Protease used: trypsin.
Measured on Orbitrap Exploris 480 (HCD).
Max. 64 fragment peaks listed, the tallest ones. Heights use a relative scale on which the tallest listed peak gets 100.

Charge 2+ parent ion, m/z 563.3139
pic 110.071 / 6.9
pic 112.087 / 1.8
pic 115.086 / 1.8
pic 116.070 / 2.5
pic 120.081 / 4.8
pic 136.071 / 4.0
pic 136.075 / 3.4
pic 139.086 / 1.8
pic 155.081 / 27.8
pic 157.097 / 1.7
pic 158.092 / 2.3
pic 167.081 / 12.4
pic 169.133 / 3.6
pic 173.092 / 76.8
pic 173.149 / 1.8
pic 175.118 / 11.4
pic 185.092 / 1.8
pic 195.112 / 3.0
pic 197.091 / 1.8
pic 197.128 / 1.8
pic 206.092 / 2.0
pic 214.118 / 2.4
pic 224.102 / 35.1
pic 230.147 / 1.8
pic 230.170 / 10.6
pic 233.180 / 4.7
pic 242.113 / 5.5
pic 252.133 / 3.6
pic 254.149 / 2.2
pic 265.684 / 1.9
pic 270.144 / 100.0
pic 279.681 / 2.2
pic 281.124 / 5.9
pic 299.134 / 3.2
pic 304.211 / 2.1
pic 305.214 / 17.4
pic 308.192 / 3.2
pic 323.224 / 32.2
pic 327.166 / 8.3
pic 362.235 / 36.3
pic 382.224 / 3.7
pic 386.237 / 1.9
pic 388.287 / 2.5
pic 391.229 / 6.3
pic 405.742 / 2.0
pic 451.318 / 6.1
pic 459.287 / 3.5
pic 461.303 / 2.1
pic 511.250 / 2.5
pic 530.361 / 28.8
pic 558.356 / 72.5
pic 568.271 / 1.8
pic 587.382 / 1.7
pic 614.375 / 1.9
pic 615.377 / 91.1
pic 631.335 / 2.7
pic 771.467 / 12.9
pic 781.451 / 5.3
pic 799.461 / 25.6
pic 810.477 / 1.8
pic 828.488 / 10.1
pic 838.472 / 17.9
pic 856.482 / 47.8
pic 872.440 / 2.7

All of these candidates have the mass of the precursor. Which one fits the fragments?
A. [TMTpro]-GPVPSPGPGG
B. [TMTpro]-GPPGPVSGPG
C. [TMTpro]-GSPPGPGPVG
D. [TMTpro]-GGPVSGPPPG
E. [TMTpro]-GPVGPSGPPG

E ([TMTpro]-GPVGPSGPPG). Count the b and y ions that match: 4 for A, 3 for B, 1 for C, 6 for D and 11 for E.

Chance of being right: 99%
Matched peaks: {"173.092": "y2", "270.144": "y3", "327.166": "y4", "511.250": "y6", "568.271": "y7", "362.235": "b1", "459.287": "b2", "558.356": "b3", "615.377": "b4", "799.461": "b6", "856.482": "b7", "155.081": "y2-H2O", "252.133": "y3-H2O", "781.451": "b6-H2O", "838.472": "b7-H2O", "530.361": "a3", "587.382": "a4", "771.467": "a6", "828.488": "a7", "157.097": "internal VG", "167.081": "internal PS-H2O", "169.133": "internal PV-CO", "185.092": "internal PS", "195.112": "internal PP", "197.128": "internal PV", "224.102": "internal GPS-H2O", "242.113": "internal GPS", "254.149": "internal PVG", "299.134": "internal GPSG", "305.214": "cleaved tag"}